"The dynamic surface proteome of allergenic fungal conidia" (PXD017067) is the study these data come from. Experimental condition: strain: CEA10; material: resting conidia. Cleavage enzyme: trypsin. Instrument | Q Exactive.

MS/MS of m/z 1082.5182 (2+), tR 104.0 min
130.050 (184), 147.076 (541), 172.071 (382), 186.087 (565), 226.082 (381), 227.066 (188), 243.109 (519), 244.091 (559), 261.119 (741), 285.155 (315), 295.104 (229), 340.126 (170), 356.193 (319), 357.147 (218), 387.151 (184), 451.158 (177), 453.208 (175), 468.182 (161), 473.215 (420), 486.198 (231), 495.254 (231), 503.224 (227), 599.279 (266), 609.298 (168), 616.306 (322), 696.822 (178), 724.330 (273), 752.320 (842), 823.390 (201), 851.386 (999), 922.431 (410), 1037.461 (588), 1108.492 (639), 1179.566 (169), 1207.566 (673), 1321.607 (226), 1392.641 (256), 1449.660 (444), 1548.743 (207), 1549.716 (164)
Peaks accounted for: y1-NH3+ = 130.05, y1+ = 147.08, GN internal = 172.07, NA internal = 186.09, y2-H2O+ = 243.11, y2-NH3+ = 244.09, y2+ = 261.12, AVN internal = 285.16, AVNA internal = 356.19, b4+ = 387.15, y5-NH3+ = 486.20, y5+ = 503.22, y6-NH3+ = 599.28, y6+ = 616.31, b14++ = 696.82, a7+ = 724.33, b7+ = 752.32, b8+ = 851.39, b9+ = 922.43, b10+ = 1037.46, b11+ = 1108.49, a12+ = 1179.57, b12+ = 1207.57, b13+ = 1321.61, b14+ = 1392.64, b15+ = 1449.66, b16+ = 1548.74
Peptide call: DGVDVEHVADAVNAGVLGNANQ (prob. 99%)
Modifications: none
Elemental formula: C89H142N28O35
Precursor error: +1.2 ppm
Share of listed intensity explained: 80%
Bonds covered: 14 of 21
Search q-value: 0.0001
Observed mass: 2163.022 Da
Cleavage: one end was not made by the enzyme